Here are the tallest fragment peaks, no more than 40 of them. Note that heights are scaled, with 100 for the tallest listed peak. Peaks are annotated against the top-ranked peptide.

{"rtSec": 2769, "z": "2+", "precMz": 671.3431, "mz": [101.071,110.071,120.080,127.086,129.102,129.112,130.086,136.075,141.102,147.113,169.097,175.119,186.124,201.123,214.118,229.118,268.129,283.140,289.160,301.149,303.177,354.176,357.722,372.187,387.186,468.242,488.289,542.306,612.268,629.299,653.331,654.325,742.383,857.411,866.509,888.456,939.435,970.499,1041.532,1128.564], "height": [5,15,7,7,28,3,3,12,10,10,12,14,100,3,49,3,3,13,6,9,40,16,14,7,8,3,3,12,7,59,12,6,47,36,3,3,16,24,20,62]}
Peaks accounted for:
175.119 → y1 +R
303.177 → y2 +Q
629.299 → y5 +PND
742.383 → y6 +L
857.411 → y7 +D
970.499 → y8 +L
1041.532 → y9 +A
1128.564 → y10 +S
214.118 → b2 +NV
301.149 → b3 +S
372.187 → b4 +A
612.268 → y5-NH3
283.140 → b3-H2O
354.176 → b4-H2O
468.242 → b5-NH3
186.124 → a2
201.123 → internal-LD-CO
229.118 → internal-LD
387.186 → internal-SALD
101.071 → imm(Q)
129.112 → imm(R)
Proposed peptide: NVSALDLPNDQR (prob. 99%)
Explained intensity: 74%; Bonds covered: 8 of 11; From protein: Protein-lysine N-trimethyltransferase SMYD5 (A0A7M7H9X8); Position in protein: 251-262; Neutral mass: 1340.672 Da

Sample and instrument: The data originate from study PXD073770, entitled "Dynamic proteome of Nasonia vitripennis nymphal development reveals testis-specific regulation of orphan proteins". Organism of origin: Nasonia vitripennis. Tissues crushed in liquid nitrogen, lysed in PBS with 0.1% SDS and protease inhibitors; 15 µg short-run SDS-PAGE, single band in-gel reduced, alkylated, trypsin-digested; label-free nanoLC-MS/MS on Q Exactive HF. Proteins were subjected to digestion with trypsin. The spectra were recorded on Q Exactive HF.